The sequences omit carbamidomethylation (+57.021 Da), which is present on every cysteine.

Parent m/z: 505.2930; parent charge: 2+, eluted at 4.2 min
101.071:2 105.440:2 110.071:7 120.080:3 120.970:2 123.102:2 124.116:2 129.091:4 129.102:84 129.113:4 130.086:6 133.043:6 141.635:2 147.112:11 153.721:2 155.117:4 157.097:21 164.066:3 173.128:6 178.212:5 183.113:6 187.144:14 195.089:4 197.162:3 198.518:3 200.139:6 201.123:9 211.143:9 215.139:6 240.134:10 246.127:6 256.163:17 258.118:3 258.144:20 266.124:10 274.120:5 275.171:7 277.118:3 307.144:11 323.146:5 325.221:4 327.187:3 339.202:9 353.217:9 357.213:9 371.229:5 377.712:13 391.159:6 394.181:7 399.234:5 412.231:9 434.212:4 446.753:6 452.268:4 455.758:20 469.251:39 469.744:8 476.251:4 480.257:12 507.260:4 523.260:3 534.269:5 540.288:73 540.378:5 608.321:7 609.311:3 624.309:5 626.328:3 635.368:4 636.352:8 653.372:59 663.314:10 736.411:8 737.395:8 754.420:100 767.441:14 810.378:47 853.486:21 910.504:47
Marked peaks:
101.071	Imm-Q
110.071	Imm-H
129.102	a2
130.086	y1-NH3
147.112	y1
157.097	b2
173.128	internal-VT-CO
183.113	internal-VT-H2O
187.144	internal-TL-CO
195.089	internal-GH
201.123	internal-VT
215.139	internal-TL
256.163	b3
258.144	y2-NH3
266.124	internal-HQ
275.171	y2
323.146	internal-GHQ
327.187	y6^2
339.202	b4-H2O
357.213	b4
371.229	internal-GVTL
377.712	y7^2
394.181	internal-AGHQ
412.231	y3
446.753	y9-H2O^2
455.758	y9^2
469.251	y4
523.260	y5-NH3
540.288	y5
653.372	y6
736.411	y7-H2O
737.395	y7-NH3
754.420	y7
853.486	y8
910.504	y9
Ranking: {"VGVTLAGHQK": 0.99}
Matched intensity: 71%
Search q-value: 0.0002
Measured neutral mass: 1008.571 Da
Order not fixed by the main ion series: none

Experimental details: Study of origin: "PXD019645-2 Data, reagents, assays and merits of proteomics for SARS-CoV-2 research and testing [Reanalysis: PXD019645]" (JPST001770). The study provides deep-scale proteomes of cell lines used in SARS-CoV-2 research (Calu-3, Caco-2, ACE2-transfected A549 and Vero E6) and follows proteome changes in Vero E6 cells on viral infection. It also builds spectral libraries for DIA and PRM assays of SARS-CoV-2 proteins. Cleaved with trypsin. The data come from Orbitrap Fusion Lumos.